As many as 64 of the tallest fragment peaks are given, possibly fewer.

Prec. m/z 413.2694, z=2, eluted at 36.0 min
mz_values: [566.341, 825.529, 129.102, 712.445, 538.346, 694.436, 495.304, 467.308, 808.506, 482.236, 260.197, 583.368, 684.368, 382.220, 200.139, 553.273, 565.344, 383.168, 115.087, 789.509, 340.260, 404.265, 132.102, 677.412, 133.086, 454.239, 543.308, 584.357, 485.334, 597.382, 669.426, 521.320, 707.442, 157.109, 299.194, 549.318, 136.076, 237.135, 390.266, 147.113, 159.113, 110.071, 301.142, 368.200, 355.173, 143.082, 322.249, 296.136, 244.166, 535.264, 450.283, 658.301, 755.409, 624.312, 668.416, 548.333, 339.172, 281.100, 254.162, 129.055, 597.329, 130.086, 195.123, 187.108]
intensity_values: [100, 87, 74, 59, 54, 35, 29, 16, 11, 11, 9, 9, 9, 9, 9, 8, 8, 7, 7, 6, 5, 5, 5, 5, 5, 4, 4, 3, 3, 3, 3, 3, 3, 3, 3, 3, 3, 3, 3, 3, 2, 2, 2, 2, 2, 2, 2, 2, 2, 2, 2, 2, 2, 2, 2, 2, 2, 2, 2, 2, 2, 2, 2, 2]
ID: RPGALAKI
Match probability: 99%
Modifications: none
Chemical formula: C37H68N12O9
Monoisotopic mass: 824.5232 Da
Error: +1.2 ppm
Share of listed intensity explained: 54%
Backbone bonds with an ion: 6 of 7
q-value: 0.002
Taxon: Homo sapiens
Order taken from the database: G3-A4
Assignments: 132.102 y1 | 237.135 b2-NH3 | 254.162 b2 | 260.197 y2 | 382.220 b4 | 404.265 precursor-H2O^2+ | 467.308 a5 | 495.304 b5 | 538.346 a6 | 548.333 b6-H2O | 549.318 b6-NH3 | 566.341 b6 | 669.426 y7 | 677.412 b7-NH3 | 694.436 b7 | 825.529 precursor

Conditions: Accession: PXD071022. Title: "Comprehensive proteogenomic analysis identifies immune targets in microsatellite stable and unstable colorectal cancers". The specimen is from Homo sapiens. Conditions of this sample: material: primary tumor tissue (colon); clinical group: gastrointestinal stromal tumor; extract: HLA class I peptides (W6/32 immunoprecipitation). No digest: the peptides were measured without adding a protease. The data come from Orbitrap Ascend.